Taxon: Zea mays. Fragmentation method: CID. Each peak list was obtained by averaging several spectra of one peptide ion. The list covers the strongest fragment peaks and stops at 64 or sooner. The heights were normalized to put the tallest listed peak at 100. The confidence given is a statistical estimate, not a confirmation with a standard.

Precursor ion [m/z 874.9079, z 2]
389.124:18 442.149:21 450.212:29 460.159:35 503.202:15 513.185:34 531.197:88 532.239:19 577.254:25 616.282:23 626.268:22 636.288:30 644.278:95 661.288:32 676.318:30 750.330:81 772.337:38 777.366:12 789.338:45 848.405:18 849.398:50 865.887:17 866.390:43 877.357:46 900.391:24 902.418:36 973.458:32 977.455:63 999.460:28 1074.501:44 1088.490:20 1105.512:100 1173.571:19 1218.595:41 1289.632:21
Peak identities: 450.212 y4+, 636.288 y5+ +W, 750.330 y6+ +N, 849.398 y7+ +V, 977.455 y8+ +Q, 1105.512 y9+ +Q, 1218.595 y10+ +I, 1289.632 y11+ +A, 389.124 b4+, 460.159 b5+ +A, 531.197 b6+ +A, 644.278 b7+ +I, 772.337 b8+ +Q, 900.391 b9+ +Q, 999.460 b10+ +V, 1088.490 y9-NH3+, 442.149 b5-H2O+, 513.185 b6-H2O+, 626.268 b7-H2O+, 503.202 a6+, 616.282 a7+, 865.887 parent-H2O++, 866.390 parent-NH3++
Candidate: GSEDAAIQQVNWDTSK - confident, 99%
PTMs: none
Intensity explained: 72%
Order taken from the database: G1-D4, D13-K16